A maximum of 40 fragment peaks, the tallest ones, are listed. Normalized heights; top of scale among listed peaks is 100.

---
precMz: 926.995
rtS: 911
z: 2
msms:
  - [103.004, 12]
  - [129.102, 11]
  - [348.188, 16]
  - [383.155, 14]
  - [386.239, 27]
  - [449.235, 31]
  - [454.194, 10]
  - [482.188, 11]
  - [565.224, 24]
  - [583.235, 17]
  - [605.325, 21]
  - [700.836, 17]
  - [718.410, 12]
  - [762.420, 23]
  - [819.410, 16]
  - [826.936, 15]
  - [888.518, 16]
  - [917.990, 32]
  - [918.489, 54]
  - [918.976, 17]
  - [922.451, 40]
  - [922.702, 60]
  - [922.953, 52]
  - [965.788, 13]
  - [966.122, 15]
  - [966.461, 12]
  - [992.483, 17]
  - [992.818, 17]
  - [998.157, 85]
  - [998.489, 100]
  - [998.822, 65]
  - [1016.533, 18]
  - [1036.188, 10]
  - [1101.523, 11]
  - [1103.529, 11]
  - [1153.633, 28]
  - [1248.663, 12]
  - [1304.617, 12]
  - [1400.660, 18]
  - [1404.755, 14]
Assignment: SLEAGNKHQGLLGVTGSGK
Confidence: highly likely, 90%
Theoretical neutral mass: 1851.9803 Da
Matched intensity: 30%
Bond coverage: 8 of 18
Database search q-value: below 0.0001
Protein match: UvrABC system protein B (uvrB, B2ULI9)
Species: Akkermansia muciniphila
Neutral mass: 1851.975 Da
Order not shown by the fragments: S1-L2, A4-K7, H8-Q9, G10-L11, G13-V14, G16-K19
Marked peaks:
y1-H2O 129.10
y4 348.19
y5 449.24
y7 605.33
y8 718.41
y16²⁺ 762.42
b8-H2O 819.41
y17²⁺ 826.94
y10 888.52
precursor-H2O²⁺ 917.99
precursor-NH3²⁺ 918.49
y12 1153.63
b12 1248.66
b14 1404.76

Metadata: The sample is from Akkermansia muciniphila ATCC BAA-835. Sample conditions: strain: MucT (ATCC BAA-835); material: cells; medium: basal medium; treatment: vehicle control; time: 21 h. Peptides were produced with trypsin as the protease. Acquired on Orbitrap Exploris 480 with HCD.